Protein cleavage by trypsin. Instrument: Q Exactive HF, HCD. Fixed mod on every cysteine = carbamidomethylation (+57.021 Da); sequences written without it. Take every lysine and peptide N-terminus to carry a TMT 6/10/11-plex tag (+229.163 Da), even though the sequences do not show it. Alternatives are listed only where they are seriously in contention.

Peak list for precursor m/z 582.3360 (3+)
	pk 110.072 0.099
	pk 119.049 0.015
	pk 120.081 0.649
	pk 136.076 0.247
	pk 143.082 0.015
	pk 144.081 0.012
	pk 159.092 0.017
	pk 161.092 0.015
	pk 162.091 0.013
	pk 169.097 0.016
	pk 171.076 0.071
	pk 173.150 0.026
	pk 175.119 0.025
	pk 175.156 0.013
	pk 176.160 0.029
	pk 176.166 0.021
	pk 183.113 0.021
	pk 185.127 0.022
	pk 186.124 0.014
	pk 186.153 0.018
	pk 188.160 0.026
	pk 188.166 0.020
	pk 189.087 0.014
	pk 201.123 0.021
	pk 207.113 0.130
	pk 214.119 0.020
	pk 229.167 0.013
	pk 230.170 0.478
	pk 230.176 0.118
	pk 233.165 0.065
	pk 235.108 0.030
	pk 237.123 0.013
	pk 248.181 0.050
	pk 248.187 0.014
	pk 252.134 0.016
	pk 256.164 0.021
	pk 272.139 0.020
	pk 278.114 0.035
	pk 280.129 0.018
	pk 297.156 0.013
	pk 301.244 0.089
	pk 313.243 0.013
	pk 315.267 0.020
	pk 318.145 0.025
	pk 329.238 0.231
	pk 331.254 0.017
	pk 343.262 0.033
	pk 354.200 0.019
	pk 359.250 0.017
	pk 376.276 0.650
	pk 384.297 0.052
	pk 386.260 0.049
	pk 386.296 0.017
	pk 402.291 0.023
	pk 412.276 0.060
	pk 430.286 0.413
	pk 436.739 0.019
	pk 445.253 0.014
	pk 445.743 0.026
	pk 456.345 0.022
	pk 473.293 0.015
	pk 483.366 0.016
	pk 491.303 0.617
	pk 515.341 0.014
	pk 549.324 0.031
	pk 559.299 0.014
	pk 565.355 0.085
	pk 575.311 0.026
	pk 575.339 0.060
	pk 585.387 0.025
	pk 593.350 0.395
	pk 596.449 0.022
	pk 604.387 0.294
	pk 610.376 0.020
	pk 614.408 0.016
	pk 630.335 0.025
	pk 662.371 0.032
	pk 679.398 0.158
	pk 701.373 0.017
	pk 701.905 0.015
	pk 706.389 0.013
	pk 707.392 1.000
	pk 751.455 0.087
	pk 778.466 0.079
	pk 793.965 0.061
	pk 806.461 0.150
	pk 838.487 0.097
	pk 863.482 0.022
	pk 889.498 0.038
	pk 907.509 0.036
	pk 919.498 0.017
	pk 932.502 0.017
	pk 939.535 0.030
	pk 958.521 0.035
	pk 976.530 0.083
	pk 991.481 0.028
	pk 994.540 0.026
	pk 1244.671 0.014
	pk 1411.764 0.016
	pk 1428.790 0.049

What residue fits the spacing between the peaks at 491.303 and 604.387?
It works out to 113.084, which fits leucine or isoleucine (L/I) (residue mass 113.084).

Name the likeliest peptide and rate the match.
VTYNVTSFIDK
Conf.: confident, 99%
Close rivals: none

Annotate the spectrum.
{"707.392": "b(4)", "376.276": "y(1)", "120.081": "F immonium", "491.303": "y(2)", "230.170": "whole tag", "430.286": "b(2)", "593.350": "b(3)", "604.387": "y(3)", "136.076": "Y immonium", "329.238": "b(1)", "679.398": "a(4)", "806.461": "b(5)", "207.113": "int. SF-CO", "838.487": "y(5)", "301.244": "a(1)", "751.455": "y(4)", "565.355": "a(3)", "976.530": "b(7)-H2O", "778.466": "a(5)", "171.076": "int. TS-H2O", "412.276": "b(2)-H2O", "575.339": "b(3)-H2O", "889.498": "b(6)-H2O", "907.509": "b(6)", "278.114": "int. YN", "939.535": "y(6)", "235.108": "int. SF", "994.540": "b(7)", "402.291": "a(2)", "183.113": "int. VT-H2O", "201.123": "int. VT", "214.119": "int. NV", "359.250": "y(1)-NH3", "161.092": "int. TS-CO", "473.293": "y(2)-H2O", "189.087": "int. TS", "186.124": "int. NV-CO"}

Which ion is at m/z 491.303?
Ion y(2) is the peak at m/z 491.303: the last 2 residues (DK), charge 1+.

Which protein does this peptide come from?
Unconventional myosin-Ia (MYO1A, Q9UBC5), residues 512 to 522.